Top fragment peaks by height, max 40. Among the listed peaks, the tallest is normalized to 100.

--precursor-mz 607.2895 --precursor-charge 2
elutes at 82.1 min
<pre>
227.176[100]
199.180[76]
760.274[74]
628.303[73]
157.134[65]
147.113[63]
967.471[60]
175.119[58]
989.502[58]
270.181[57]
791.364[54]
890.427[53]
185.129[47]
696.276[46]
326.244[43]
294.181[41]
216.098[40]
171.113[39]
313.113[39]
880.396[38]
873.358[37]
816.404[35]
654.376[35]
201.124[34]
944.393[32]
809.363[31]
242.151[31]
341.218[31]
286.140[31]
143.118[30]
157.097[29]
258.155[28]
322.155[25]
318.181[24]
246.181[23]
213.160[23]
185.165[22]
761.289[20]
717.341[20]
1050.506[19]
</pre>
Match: VGLAIC[Carbamidomethyl]YDM[Oxidation]R
Confidence in the match: confident, 99%
Lower-ranked matches: n/a
PTMs: carbamidomethylation on C6 and oxidation on M9
Elemental formula: C51H84N14O16S2
Monoisotopic mass: 1212.5631 Da
Mass error: +1.1 ppm
Explained intensity: 32%
Backbone bonds with an ion: 6 of 9
From protein: Deaminated glutathione amidase (Nit1, Q7TQ94)
Position in protein: 199-208
Protein's organism: Rattus norvegicus
Residues the ladder does not order: V1-G2, C6-D8
Annotated peaks: 157.097 (b(2)) | 175.119 (y(1)) | 242.151 (int. GLA) | 258.155 (y(2)-CH4SO) | 270.181 (b(3)) | 322.155 (y(2)) | 341.218 (b(4)) | 696.276 (y(5)-CH4SO) | 760.274 (y(5)) | 809.363 (y(6)-CH4SO) | 873.358 (y(6)) | 880.396 (y(7)-CH4SO) | 944.393 (y(7)) | 1050.506 (y(9)-CH4SO)

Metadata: organism=Rattus norvegicus. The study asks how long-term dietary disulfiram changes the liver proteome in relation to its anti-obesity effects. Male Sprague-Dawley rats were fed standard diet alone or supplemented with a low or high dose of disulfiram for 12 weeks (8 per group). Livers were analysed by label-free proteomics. Experimental condition: strain: Sprague-Dawley; material: liver; treatment: disulfiram; dose: 100 mg/kg body weight; medium: standard diet; time: 12 weeks. Digestion enzyme: trypsin. Spectra were recorded on Q Exactive using HCD fragmentation.